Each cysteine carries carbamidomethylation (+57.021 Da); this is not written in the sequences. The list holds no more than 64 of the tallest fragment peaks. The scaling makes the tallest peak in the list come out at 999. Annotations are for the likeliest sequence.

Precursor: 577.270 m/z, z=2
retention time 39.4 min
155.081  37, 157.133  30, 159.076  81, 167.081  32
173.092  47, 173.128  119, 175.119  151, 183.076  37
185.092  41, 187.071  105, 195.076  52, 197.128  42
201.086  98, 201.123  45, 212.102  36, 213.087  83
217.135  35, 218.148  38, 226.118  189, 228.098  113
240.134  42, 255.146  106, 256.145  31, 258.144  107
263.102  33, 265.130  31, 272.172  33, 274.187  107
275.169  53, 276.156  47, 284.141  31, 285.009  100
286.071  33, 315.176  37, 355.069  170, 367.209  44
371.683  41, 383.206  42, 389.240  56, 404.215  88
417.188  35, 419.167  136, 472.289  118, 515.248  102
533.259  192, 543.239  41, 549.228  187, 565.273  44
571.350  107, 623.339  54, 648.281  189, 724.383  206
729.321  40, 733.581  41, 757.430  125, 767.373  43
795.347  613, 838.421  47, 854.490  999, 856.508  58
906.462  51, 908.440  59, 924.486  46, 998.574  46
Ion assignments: [(218.15, "y2 +AK"), (275.17, "y3 +G"), (404.22, "y4 +E"), (533.26, "y5 +E"), (648.28, "y6 +D"), (795.35, "y7 +F"), (908.44, "y8 +L"), (159.08, "b2 +GT"), (201.12, "y2-NH3"), (258.14, "y3-NH3"), (515.25, "y5-H2O"), (228.10, "b3-H2O")]
Proposed sequence: GTSLFDEEGAK
Est. probability: 0.99
Formula: C49H76N12O20 | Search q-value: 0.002 | Precursor neutral mass: 1152.525 Da | Termini: one end was not made by the enzyme | Order taken from the database: G1-T2, A10-K11

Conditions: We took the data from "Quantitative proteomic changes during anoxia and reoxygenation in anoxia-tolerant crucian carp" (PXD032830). Recorded for this sample: organism: Carassius carassius. Digestion of the proteins employed trypsin. The instrument was Q Exactive.